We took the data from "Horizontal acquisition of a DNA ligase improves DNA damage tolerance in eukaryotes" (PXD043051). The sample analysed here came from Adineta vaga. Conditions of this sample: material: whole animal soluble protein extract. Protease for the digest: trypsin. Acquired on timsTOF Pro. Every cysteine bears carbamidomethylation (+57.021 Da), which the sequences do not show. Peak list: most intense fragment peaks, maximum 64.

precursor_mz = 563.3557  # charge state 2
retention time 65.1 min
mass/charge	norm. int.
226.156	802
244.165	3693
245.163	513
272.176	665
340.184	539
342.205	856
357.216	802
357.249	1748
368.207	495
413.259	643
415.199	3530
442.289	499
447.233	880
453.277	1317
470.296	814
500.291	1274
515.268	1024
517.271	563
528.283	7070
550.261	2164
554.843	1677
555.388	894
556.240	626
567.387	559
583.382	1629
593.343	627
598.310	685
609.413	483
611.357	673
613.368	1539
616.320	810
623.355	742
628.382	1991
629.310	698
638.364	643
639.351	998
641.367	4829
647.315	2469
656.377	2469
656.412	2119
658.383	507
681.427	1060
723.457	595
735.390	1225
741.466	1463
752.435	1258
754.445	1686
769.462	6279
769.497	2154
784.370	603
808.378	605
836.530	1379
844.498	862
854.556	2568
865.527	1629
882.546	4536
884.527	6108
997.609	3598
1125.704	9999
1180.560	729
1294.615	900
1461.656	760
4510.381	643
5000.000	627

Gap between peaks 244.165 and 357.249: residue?
The match is leucine or isoleucine (L/I): gap 113.084, residue mass 113.084.

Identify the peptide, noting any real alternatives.
KIDLWLLPK (99%)

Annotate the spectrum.
1125.704: p | 528.283: IDLW internal | 769.462: b6 | 884.527: y7 | 882.546: b7 | 244.165: y2 | 997.609: y8 | 415.199: DLW internal | 854.556: a7 | 656.377: b5 | 769.497: y6 | 656.412: y5 | 628.382: a5 | 357.249: y3 | 554.843: p-17(2+) | 865.527: b7-17 | 741.466: a6 | 752.435: b6-17 | 639.351: b5-17 | 342.205: IDL internal | 470.296: b4 | 226.156: y2-18 | 357.216: b3 | 638.364: b5-18 | 340.184: b3-17

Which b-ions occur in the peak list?
b3, b4, b5, b6 and b7.

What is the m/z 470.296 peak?
The ion b4 accounts for m/z 470.296: the first 4 residues (KIDL), charge 1+.